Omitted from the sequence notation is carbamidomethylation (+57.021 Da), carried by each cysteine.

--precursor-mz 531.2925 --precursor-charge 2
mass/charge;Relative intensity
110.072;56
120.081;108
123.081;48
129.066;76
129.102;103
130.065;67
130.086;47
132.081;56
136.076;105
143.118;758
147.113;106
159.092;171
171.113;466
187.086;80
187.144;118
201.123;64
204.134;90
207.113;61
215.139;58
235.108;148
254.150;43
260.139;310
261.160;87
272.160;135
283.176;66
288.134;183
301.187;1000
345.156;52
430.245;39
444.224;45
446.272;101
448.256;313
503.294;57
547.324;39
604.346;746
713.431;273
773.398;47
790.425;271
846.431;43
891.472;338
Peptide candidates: {"AVTWGVFPGK": 0.99}
Modified residues: none; Monoisotopic mass: 1060.5706 Da; Mass error: -0.1 ppm; Explained intensity: 79%; Bonds covered: 8 of 9; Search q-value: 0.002; Observed mass: 1060.570 Da; Peptide ends: one end was not made by the enzyme
Ion assignments: imm. F 120.081; y1-H2O 129.102; y1-NH3 130.086; a2 143.118; y1 147.113; imm. W 159.092; b2 171.113; internal VT 201.123; y2 204.134; b3-H2O 254.150; internal TW-CO 260.139; b3 272.160; y3-H2O 283.176; internal TW 288.134; y3 301.187; internal TWG 345.156; y4-H2O 430.245; internal VTWG 444.224; y4 448.256; y5 547.324; y6 604.346; y7-NH3 773.398; y7 790.425; y8 891.472

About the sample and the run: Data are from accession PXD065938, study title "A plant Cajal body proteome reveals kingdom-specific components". The sample was taken from Nicotiana benthamiana. The sample: material: leaf; extract: streptavidin-enriched biotinylated proteins; treatment: biotin labelling; method: Q Exactive HF, top7; pooled peak list. Digestion enzyme: trypsin. Fragments with a clear isotope pattern were recalculated as singly charged ions.